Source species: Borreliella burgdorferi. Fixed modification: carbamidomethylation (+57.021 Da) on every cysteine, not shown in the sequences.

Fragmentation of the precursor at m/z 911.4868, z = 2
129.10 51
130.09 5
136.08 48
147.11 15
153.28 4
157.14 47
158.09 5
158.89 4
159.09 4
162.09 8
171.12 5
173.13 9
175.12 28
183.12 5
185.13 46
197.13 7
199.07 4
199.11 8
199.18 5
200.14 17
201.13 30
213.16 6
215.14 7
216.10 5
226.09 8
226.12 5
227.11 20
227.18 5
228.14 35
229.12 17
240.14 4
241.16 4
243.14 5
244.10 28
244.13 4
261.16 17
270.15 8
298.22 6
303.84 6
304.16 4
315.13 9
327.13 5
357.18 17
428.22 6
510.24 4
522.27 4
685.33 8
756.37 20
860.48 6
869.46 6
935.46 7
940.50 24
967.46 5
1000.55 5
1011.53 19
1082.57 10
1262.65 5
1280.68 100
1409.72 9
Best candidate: AILNEPTAAAIAYAFER selected as M+1
Confidence in the match: moderate, 65%
Runners-up: AILN(deam)EPTAAAIAYAFER (very low, 25%)
Measured neutral mass: 1820.959 Da (M+1 peak)
Explained peaks (first sequence):
mz,ion
136.08,Y immonium
157.14,a2
158.09,y1-17
171.12,int. PT-28
175.12,y1
185.13,b2
199.11,int. PT
199.18,int. IL-28
200.14,int. LN-28
216.10,int. NE-28
226.09,int. NE-18
226.12,int. TAA-18
227.11,int. EP
227.18,int. IL
228.14,int. LN
244.10,int. NE
244.13,int. TAA
270.15,int. PTA
298.22,b3
304.16,y2
357.18,int. LNE
522.27,y4
685.33,y5
756.37,y6
869.46,y7
940.50,y8
1011.53,y9
1082.57,y10
1262.65,y12-18
1280.68,y12
1409.72,y13